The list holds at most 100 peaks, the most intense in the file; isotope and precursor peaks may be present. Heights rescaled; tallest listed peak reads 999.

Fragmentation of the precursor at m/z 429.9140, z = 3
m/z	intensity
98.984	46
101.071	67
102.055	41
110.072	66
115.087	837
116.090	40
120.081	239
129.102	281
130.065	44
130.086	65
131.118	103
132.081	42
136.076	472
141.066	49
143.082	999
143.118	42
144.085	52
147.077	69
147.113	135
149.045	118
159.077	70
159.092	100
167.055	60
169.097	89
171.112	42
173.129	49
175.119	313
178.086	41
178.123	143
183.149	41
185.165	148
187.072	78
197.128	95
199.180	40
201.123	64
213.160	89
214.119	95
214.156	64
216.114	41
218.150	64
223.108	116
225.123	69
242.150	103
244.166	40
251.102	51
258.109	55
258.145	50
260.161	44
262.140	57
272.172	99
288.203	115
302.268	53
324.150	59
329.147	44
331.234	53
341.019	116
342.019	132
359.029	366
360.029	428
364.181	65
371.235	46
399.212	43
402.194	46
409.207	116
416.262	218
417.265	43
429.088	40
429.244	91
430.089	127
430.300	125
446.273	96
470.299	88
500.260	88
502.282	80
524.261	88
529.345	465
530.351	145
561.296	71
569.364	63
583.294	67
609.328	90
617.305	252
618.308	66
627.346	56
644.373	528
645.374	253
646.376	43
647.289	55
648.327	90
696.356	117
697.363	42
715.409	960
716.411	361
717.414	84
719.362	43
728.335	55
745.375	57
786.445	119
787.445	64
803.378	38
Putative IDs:
#1 KELVVASDGTLR [good]
PTMs: none
Formula: C55H98N16O19
Theoretical neutral mass: 1286.7194 Da
Explained intensity: 8%
Bond coverage: 9 of 11
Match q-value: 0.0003
Precursor neutral mass: 1286.720 Da
Peak annotations: y_1 = 175.119 | y_2 = 288.203 | y_4 = 446.273 | y_6 = 648.327 | b_4 = 470.299 | y_5 = 561.296 | b_5 = 569.364 | b_2 = 258.145 | b_3 = 371.235 | y_7 = 719.362 | imm(E) = 102.055
Likely co-fragmented peptide: AAADLQLR, 2+, precursor 429.25. Ions: b_2 = 143.082 | b_3 = 214.119 | b_4 = 329.147 | y_3 = 416.262 | y_4 = 529.345 | y_5 = 644.373 | y_6 = 715.409 | y_7 = 786.445

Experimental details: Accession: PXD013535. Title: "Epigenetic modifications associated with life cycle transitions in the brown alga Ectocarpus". Source organism: Ectocarpus siliculosus. The sample: strain: Ec32; material: histones from isolated nuclei; extract: acid-extracted histones, SDS-PAGE gel band, protease digest. Cleaved with trypsin. MS2 spectra: HCD, acquired on Q Exactive HF-X.